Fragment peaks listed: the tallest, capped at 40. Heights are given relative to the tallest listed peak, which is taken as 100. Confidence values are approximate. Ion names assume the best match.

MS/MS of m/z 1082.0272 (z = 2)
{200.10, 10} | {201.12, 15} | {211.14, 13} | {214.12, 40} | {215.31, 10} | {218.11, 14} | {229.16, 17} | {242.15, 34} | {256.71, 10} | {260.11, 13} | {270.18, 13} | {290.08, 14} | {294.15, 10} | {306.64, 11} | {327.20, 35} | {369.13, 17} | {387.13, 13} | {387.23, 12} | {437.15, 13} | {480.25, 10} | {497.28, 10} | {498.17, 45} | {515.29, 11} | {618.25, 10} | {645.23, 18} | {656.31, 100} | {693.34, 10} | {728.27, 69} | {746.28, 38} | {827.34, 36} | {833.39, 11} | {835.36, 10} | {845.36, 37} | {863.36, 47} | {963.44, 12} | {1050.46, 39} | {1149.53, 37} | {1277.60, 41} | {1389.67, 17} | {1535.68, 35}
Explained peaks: 693.34 (y7), 1050.46 (y11), 1149.53 (y12 +V), 1277.60 (y14 +GA), 1535.68 (y16 +EE), 242.15 (b2 +QL), 515.29 (b5 +TTA), 497.28 (b5-H2O), 214.12 (internal-VGG), 387.23 (internal-LTTA)
Best hit: QLTTAIEEGAVGGQDFEGAGGR
Est. probability: 90%
Modified residues: none
Elemental formula: C90H143N27O35
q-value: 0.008
Protein match: Uncharacterized protein (NEMVEDRAFT_v1g202784, A7RVK8)
Position in protein: 361-382
Precursor neutral mass: 2162.040 Da

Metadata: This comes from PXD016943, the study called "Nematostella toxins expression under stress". This one is from Nematostella vectensis. Experimental condition: material: whole polyps (3 females pooled); strain: North Carolina population; treatment: control (20 °C, normal conditions). The proteins were cleaved with trypsin. Fragmentation was carried out by HCD, with Q Exactive as the instrument.